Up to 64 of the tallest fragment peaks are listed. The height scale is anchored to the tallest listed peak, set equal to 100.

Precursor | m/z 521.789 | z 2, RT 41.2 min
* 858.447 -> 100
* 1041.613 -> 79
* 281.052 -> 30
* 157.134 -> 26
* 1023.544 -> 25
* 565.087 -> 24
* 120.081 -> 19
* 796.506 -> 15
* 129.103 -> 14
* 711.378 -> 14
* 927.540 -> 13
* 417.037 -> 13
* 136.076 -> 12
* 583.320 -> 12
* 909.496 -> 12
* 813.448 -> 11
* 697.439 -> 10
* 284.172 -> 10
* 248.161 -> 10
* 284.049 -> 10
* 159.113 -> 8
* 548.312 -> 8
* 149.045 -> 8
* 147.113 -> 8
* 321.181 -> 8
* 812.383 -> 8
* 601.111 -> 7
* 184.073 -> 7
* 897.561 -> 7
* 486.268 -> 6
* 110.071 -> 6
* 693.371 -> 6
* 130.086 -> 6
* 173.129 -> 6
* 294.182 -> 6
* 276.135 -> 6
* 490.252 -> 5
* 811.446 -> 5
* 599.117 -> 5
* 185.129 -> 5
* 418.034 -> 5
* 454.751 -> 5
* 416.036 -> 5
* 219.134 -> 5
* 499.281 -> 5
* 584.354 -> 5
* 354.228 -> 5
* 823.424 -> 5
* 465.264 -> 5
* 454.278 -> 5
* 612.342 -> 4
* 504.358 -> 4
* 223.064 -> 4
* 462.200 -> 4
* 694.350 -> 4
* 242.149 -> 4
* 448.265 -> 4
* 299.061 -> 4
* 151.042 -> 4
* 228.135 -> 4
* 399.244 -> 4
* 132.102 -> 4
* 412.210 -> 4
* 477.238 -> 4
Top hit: AIFQEAVHK, probability 99%
Modified residues: none
Formula: C48H75N13O13
Calculated mass: 1041.5607 Da
Intensity explained: 35%
Bonds covered: 7 of 8
Precursor neutral mass: 1041.563 Da
Ion assignments: 110.071: Imm-H, 120.081: Imm-F, 129.103: y1-H2O, 130.086: y1-NH3, 147.113: y1, 157.134: a2, 185.129: b2, 284.172: y2, 454.278: y4, 486.268: y8^2, 583.320: y5, 693.371: y6-H2O, 694.350: y6-NH3, 711.378: y6, 858.447: y7

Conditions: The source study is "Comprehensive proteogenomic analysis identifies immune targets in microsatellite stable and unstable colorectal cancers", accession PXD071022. This one is from Homo sapiens. Experimental condition: material: primary tumor tissue (colon); clinical group: colorectal adenocarcinoma; extract: HLA class I peptides (W6/32 immunoprecipitation). These are peptides measured without any protease digest. The mass spectrometer was Orbitrap Ascend.